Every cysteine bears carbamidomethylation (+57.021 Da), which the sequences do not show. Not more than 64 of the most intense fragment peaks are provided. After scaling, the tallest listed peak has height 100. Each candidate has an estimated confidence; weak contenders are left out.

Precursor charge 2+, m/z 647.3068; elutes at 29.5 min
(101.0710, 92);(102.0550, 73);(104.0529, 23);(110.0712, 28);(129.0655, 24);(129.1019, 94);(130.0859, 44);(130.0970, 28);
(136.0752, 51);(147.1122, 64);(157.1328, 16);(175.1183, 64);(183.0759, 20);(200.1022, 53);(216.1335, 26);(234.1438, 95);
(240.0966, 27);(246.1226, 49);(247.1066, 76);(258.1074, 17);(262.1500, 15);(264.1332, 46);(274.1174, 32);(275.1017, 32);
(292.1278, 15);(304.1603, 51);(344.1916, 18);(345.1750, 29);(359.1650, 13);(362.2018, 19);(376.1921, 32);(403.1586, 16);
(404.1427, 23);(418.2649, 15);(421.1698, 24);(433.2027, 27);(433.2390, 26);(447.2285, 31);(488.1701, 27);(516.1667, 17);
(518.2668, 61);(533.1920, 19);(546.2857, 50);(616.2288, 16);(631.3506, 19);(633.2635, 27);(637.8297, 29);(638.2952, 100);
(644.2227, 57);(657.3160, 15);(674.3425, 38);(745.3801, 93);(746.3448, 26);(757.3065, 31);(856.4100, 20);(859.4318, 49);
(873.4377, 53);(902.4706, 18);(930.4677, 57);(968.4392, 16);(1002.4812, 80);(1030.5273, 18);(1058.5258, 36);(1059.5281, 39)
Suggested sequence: QYEQAQLEER, 99%
Mods: none
Molecular formula: C54H84N16O21
Calculated mass: 1292.5997 Da
Error: -0.5 ppm
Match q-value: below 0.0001
Source protein: RanBP-type and C3HC4-type zinc finger-containing protein 1 (rbck1, A0A671WSP6)
Protein positions: 269-278
Species: Sparus aurata
Precursor neutral mass: 1292.599 Da
Order taken from the database: Q1-Y2
Labelled peaks:
* 101.0710 = a1
* 102.0550 = imm(E)
* 136.0752 = imm(Y)
* 175.1183 = y1
* 264.1332 = a2
* 274.1174 = b2-H2O
* 275.1017 = b2-NH3
* 292.1278 = b2
* 304.1603 = y2
* 403.1586 = b3-H2O
* 404.1427 = b3-NH3
* 421.1698 = b3
* 433.2027 = y3
* 546.2857 = y4
* 638.2952 = p-H2O++
* 657.3160 = y5-NH3
* 674.3425 = y5
* 745.3801 = y6
* 856.4100 = y7-NH3
* 873.4377 = y7
* 1002.4812 = y8
Likely interfering peptide: MSREEILAQSK (2+, m/z 646.33): y1 147.1122, y2 234.1438, y3 362.2018, y4 433.2390, b5 633.2635, b6 746.3448, b7 859.4318, b8 930.4677, b9 1058.5258

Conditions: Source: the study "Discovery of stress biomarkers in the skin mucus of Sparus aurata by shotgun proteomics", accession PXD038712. Source organism: Sparus aurata. The sample: material: skin mucus; treatment: hypoxia. For digestion, trypsin was used. Acquisition instrument: Q Exactive.